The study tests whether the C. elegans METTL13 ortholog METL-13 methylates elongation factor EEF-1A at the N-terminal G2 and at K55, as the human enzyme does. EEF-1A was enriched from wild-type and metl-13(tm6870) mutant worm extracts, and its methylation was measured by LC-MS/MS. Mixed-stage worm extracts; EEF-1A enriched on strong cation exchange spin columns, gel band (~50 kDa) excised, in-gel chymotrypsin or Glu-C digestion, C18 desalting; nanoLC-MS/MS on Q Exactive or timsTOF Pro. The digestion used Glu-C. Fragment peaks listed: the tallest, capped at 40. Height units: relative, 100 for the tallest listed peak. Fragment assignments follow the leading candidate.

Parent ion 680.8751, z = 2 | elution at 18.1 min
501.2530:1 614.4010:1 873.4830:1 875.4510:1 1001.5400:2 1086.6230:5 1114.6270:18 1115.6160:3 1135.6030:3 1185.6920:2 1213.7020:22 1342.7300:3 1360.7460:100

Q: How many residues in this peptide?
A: 13 residues in total.

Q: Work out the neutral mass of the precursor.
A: 1359.736 Da, i.e. (m/z − 1.00728) × 2.

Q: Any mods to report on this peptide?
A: Negative.

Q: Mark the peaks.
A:
875.4510  y9
1135.6030  y11
614.4010  b5
873.4830  b8
1001.5400  b10
1114.6270  b11
1213.7020  b12
1360.7460  precursor

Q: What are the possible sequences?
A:
1) PKFLKSGDAGIVE | 0.99